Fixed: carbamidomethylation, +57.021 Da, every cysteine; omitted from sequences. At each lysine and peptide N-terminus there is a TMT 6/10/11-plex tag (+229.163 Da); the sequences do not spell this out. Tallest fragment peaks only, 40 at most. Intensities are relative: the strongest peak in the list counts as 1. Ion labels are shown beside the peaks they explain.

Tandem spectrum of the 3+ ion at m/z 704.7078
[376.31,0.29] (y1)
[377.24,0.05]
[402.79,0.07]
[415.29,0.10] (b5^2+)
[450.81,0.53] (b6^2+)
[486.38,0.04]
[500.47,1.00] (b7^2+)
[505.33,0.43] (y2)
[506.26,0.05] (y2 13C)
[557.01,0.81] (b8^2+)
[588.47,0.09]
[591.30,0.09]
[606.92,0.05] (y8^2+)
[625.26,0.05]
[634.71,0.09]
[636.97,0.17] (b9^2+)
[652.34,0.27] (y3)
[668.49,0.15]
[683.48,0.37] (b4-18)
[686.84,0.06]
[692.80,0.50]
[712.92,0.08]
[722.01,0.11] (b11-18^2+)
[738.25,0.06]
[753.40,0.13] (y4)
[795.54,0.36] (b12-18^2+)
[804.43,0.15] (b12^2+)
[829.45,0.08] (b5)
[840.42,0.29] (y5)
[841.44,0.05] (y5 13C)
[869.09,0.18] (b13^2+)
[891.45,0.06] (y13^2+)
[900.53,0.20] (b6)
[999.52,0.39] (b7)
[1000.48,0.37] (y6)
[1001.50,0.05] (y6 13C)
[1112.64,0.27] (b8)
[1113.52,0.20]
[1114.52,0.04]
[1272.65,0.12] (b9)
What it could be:
1) TEQLQAVLCSTM[+15.9949]EK - 99%
Modified residues: oxidation on M12 | Formula: C83[13C]8H156N20[15N]2O30S2 | Calculated monoisotopic mass: 2111.1008 Da | Intensity explained: 81% | Bonds covered: 10 of 13 | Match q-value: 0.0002 | Protein match: WD repeat-containing protein 18 (WDR18, Q9BV38) | Species: Homo sapiens | Order taken from the database: E2-Q5

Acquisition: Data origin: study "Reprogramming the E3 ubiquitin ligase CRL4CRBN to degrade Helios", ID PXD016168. The sample was sourced from Homo sapiens. For digestion, trypsin was used. Spectra from Orbitrap Fusion Lumos, fragmentation method CID. Fragment m/z values are accurate only to about 0.5.